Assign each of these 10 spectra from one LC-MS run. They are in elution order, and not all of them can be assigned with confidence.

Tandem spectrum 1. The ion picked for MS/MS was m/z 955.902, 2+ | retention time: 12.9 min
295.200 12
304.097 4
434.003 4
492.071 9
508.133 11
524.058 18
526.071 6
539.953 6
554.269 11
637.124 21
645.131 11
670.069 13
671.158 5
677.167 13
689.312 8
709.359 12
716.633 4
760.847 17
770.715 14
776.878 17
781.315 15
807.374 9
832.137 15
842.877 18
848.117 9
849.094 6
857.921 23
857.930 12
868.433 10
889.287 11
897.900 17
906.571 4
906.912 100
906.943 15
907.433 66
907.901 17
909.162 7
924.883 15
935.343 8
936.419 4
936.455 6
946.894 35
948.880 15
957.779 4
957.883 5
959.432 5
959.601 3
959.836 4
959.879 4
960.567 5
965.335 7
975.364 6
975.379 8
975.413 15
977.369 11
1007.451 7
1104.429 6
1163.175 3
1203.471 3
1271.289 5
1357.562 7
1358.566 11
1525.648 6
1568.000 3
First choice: RRS[+79.9663]EVVESTTES[+79.9663]QDK
How sure: 0.55
Not ruled out: RRS[+79.9663]EVVESTT[+79.9663]ESQDK (0.15); RRS[+79.9663]EVVES[+79.9663]TTESQDK (0.15); RRS[+79.9663]EVVEST[+79.9663]TESQDK (0.05)
The fragments leave the site open.
Precursor neutral mass: 1909.789 Da
Annotation (first sequence):
* 975.36 = y8
* 1104.43 = y9
* 1203.47 = y10
* 807.37 = b6
* 936.42 = b7
* 689.31 = y6-H3PO4
* 295.20 = b2-H2O
* 906.91 = p-H3PO4(2+)
* 946.89 = p-H2O(2+)

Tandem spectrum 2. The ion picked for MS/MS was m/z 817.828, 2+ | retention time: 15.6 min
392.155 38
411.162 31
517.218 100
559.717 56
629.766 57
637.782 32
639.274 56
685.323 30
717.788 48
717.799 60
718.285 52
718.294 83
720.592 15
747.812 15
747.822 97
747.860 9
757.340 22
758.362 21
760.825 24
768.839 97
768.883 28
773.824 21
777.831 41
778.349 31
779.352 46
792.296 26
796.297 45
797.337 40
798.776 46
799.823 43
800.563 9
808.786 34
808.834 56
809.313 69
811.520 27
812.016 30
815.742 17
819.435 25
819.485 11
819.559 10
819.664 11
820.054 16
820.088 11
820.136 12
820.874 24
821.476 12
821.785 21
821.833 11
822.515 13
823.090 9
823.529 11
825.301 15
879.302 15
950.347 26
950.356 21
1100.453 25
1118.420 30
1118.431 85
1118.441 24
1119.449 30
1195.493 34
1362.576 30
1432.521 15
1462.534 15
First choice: AEC[+57.0215]RPAASENY[+79.9663]MR
How sure: 0.70
Not ruled out: AEC[+57.0215]RPAAS[+79.9663]ENYMR (0.15)
The fragments leave the site open.
Precursor neutral mass: 1633.641 Da
Annotation (first sequence):
* 879.30 = y6
* 950.35 = y7
* 1118.43 = y9
* 559.72 = y9(2+)
* 637.78 = y10(2+)
* 717.79 = y11(2+)
* 517.22 = b4
* 768.84 = p-H3PO4(2+)
* 808.83 = p-H2O(2+)
* 809.31 = p-NH3(2+)
* 718.29 = y11(2+) M+1

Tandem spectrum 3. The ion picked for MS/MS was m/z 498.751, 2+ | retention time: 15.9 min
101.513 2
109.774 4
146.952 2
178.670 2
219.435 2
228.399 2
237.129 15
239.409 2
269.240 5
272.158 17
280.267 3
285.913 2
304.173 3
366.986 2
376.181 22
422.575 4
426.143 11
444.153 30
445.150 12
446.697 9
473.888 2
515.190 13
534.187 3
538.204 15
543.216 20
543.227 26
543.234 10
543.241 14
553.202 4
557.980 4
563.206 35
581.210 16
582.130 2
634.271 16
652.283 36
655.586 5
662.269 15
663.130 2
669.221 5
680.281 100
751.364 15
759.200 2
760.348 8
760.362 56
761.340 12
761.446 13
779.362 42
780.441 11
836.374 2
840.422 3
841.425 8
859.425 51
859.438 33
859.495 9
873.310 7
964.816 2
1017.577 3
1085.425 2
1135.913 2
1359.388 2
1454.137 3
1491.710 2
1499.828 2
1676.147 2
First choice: HVTY[+79.9663]VVAK
How sure: 0.95
Precursor neutral mass: 995.487 Da
Annotation:
* 760.36 = y6
* 859.44 = y7
* 581.21 = b4
* 680.28 = b5
* 779.36 = b6
* 841.43 = y7-H2O
* 563.21 = b4-H2O
* 662.27 = b5-H2O
* 761.34 = b6-H2O
* 652.28 = a5
* 426.14 = internal-VTY[+79.9663]-H2O
* 444.15 = internal-VTY[+79.9663]

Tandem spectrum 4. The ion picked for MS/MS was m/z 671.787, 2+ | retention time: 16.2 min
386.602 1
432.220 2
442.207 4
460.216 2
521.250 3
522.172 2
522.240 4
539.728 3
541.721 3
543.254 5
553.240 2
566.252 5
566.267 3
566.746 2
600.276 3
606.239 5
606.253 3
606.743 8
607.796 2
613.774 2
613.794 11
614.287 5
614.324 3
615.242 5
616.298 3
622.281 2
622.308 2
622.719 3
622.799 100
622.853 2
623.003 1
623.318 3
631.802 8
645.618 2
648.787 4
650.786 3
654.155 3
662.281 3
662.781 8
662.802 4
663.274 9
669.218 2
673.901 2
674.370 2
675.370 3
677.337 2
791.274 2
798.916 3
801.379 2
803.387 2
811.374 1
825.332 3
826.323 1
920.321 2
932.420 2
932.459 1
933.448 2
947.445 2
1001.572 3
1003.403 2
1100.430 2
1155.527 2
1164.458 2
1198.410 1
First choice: RS[+79.9663]SEEREAGEI
How sure: 0.60
Not ruled out: RSS[+79.9663]EEREAGEI (0.35)
The fragments leave the site open.
Precursor neutral mass: 1341.559 Da
Annotation (first sequence):
* 803.39 = y7
* 932.42 = y8
* 669.22 = b5
* 825.33 = b6
* 541.72 = b9(2+)
* 606.24 = b10(2+)
* 442.21 = b4-H3PO4
* 522.17 = b4-H2O
* 622.80 = p-H3PO4(2+)
* 662.78 = p-H2O(2+)
* 663.27 = p-NH3(2+)

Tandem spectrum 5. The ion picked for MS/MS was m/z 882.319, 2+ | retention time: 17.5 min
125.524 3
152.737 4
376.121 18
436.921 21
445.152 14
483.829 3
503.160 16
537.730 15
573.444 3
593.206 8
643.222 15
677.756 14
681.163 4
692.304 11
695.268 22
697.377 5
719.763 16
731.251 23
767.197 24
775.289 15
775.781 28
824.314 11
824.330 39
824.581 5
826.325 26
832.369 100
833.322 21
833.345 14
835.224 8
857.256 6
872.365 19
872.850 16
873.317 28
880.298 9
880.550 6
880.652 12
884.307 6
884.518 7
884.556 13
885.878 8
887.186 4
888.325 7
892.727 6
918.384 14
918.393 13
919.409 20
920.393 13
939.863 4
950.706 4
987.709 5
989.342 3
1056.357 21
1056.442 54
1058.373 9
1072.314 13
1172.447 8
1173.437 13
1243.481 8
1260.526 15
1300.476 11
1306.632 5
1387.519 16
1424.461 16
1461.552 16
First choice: SEC[+57.0215]SGASS[+79.9663]PEC[+57.0215]EVER
How sure: 0.70
Not ruled out: SEC[+57.0215]SGAS[+79.9663]SPEC[+57.0215]EVER (0.20)
The fragments leave the site open.
Precursor neutral mass: 1762.623 Da
Annotation (first sequence):
* 692.30 = y5
* 918.39 = y7
* 1172.45 = y9
* 1243.48 = y10
* 1300.48 = y11
* 1387.52 = y12
* 1072.31 = b10
* 537.73 = y9-H3PO4(2+)
* 503.16 = b5-H2O
* 833.32 = p-H3PO4(2+)
* 873.32 = p-H2O(2+)

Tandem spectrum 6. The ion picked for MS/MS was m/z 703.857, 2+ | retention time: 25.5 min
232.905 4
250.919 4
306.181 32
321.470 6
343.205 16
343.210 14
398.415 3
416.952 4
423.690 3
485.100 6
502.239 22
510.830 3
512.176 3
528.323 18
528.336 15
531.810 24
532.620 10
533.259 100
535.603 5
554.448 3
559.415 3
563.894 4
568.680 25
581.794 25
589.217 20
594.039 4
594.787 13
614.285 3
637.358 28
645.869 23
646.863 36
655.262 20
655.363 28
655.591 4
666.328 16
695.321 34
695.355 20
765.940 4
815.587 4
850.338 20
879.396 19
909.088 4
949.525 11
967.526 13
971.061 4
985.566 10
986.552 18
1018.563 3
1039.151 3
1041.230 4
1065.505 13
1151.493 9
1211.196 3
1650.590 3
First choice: LDIPTGTT[+79.9663]PQRK
How sure: 0.45
Not ruled out: LDIPTGT[+79.9663]TPQRK (0.10); LDIPT[+79.9663]GTTPQRK (0.05)
The fragments leave the site open.
Precursor neutral mass: 1405.699 Da
Annotation (first sequence):
* 528.32 = y4
* 1065.51 = y9
* 533.26 = y9(2+)
* 879.40 = b8
* 967.53 = y9-H3PO4
* 695.36 = p-NH3(2+)

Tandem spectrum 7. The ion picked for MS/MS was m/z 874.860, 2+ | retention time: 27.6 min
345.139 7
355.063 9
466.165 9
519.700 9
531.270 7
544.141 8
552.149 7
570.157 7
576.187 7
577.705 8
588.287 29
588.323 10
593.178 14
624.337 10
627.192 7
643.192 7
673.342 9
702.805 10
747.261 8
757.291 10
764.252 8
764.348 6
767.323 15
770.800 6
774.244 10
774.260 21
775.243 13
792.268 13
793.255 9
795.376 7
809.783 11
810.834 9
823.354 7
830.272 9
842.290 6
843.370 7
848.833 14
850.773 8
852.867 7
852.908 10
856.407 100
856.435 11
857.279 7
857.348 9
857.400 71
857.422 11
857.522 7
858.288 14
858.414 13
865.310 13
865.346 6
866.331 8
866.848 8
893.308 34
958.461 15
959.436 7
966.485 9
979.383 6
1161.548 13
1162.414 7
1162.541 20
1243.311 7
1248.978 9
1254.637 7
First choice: ESQY[+79.9663]GFTPGNGQMPR
How sure: 0.90
Precursor neutral mass: 1747.705 Da
Annotation:
* 531.27 = y4
* 588.29 = y5
* 856.41 = y8
* 1161.55 = y11
* 702.81 = y12(2+)
* 345.14 = b3
* 792.27 = b6
* 893.31 = b7
* 570.16 = b4-H2O
* 627.19 = b5-H2O
* 774.24 = b6-H2O
* 775.24 = b6-NH3
* 865.31 = a7
* 866.33 = p-NH3(2+)
* 576.19 = internal-QY[+79.9663]GF

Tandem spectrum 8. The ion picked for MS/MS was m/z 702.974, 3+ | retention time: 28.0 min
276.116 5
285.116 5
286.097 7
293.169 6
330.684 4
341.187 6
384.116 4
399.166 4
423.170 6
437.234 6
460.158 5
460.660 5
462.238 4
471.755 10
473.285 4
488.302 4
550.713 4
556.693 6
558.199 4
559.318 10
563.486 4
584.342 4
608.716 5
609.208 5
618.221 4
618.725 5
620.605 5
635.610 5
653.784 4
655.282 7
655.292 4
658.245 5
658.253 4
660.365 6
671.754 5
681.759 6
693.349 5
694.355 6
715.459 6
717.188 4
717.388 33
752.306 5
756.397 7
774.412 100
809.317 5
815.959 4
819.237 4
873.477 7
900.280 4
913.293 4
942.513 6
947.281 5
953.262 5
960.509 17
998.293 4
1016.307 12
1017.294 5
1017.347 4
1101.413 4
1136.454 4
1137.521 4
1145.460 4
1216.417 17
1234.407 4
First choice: TSSTC[+57.0215]S[+79.9663]NESLSVGGTSVTPR
How sure: 0.35
Not ruled out: TSS[+79.9663]TC[+57.0215]SNESLSVGGTSVTPR (0.15); TSST[+79.9663]C[+57.0215]SNESLSVGGTSVTPR (0.15); TS[+79.9663]STC[+57.0215]SNESLSVGGTSVTPR (0.15)
The fragments leave the site open.
Precursor neutral mass: 2105.900 Da
Annotation (first sequence):
* 559.32 = y5
* 660.37 = y6
* 330.68 = y6(2+)
* 717.39 = y7
* 774.41 = y8
* 873.48 = y9
* 960.51 = y10
* 276.12 = b3
* 947.28 = b8
* 1234.41 = b11
* 756.40 = y8-H2O
* 942.51 = y10-H2O
* 471.76 = y10-H2O(2+)
* 693.35 = y14-H2O(2+)
* 1016.31 = b9-H2O
* 1017.29 = b9-NH3
* 1136.45 = b11-H3PO4
* 1216.42 = b11-H2O

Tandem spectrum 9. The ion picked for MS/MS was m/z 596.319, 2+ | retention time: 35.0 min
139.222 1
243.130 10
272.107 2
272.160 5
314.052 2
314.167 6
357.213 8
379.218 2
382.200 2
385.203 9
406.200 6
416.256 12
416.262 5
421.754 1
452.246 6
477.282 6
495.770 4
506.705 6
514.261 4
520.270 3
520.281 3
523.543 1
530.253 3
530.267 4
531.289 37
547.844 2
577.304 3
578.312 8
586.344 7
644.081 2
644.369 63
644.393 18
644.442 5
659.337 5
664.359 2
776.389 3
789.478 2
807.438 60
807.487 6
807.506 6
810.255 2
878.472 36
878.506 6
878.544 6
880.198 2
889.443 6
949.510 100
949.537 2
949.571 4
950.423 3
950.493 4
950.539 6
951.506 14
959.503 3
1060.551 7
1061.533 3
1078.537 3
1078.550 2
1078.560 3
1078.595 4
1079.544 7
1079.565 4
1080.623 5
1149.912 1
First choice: LEAAYLDLQR
How sure: 0.99
Precursor neutral mass: 1190.623 Da
Annotation:
* 416.26 = y3
* 531.29 = y4
* 644.37 = y5
* 807.44 = y6
* 878.47 = y7
* 949.51 = y8
* 1078.55 = y9
* 243.13 = b2
* 314.17 = b3
* 385.20 = b4
* 776.39 = b7
* 514.26 = y4-NH3
* 1060.55 = y9-H2O
* 1061.53 = y9-NH3
* 530.27 = b5-H2O
* 357.21 = a4

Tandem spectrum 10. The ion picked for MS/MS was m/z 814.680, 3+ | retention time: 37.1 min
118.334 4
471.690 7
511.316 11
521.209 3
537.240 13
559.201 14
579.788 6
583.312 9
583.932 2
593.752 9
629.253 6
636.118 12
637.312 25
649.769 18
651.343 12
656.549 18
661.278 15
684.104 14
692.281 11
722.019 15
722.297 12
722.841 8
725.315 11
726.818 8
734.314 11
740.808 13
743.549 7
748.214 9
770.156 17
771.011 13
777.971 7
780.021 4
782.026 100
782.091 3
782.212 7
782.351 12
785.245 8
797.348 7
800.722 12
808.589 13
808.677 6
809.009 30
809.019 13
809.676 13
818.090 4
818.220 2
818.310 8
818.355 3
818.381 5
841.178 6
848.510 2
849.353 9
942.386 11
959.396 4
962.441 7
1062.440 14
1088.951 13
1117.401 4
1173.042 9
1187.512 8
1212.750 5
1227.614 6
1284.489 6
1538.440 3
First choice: DS[+79.9663]FDDRGPSLNPVLDYDHGSR
How sure: 0.50
Not ruled out: DSFDDRGPS[+79.9663]LNPVLDYDHGSR (0.40)
The fragments leave the site open.
Precursor neutral mass: 2441.018 Da
Annotation (first sequence):
* 734.31 = y6
* 849.35 = y7
* 962.44 = y8
* 579.79 = y10(2+)
* 1284.49 = b11
* 740.81 = b13(2+)
* 797.35 = b14(2+)
* 1062.44 = b18(2+)
* 959.40 = b9-H3PO4
* 593.75 = b11-H3PO4(2+)
* 782.03 = p-H3PO4(3+)
* 808.68 = p-H2O(3+)
* 809.01 = p-NH3(3+)

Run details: Material from Homo sapiens was analysed. The sample: strain: HEK293T; material: cell lysate; extract: TiO2 phosphopeptide enrichment. The peptides result from digestion with trypsin.